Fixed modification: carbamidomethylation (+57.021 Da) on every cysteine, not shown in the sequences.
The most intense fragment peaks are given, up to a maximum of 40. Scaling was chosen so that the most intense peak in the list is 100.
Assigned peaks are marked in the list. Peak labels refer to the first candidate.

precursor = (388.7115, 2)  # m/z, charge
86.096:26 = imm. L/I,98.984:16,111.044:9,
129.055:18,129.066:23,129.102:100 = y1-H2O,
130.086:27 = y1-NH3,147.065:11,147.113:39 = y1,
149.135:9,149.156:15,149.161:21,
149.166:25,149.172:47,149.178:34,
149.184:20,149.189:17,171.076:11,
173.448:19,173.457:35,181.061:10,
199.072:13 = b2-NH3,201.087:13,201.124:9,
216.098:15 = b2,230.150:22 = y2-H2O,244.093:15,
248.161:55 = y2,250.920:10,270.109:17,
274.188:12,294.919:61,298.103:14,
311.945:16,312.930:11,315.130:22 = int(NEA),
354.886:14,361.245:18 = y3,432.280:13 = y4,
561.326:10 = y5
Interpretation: TNEALTK
ID confidence: 0.99
Close rivals: nothing close
Modified residues: none
Matched intensity: 40%
Bond coverage: 5 of 6
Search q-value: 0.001
Protein match: Outer membrane protein transport protein, Ompp1/FadL/TodX family (HMPREF0397_0080, D5RA45)
Location: 233-239
Organism: Fusobacterium nucleatum

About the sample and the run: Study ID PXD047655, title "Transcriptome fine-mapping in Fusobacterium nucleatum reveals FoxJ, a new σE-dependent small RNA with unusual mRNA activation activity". The sample was prepared from Fusobacterium nucleatum subsp. nucleatum ATCC 23726. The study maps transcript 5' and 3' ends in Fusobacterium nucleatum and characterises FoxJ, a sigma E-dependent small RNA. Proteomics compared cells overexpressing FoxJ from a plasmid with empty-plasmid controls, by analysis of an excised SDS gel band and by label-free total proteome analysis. Sample conditions: strain: ATCC 23726; material: cells; genome: NZ_CP028109.1. enzyme=trypsin. Note that the data were acquired on Orbitrap Fusion with HCD fragmentation.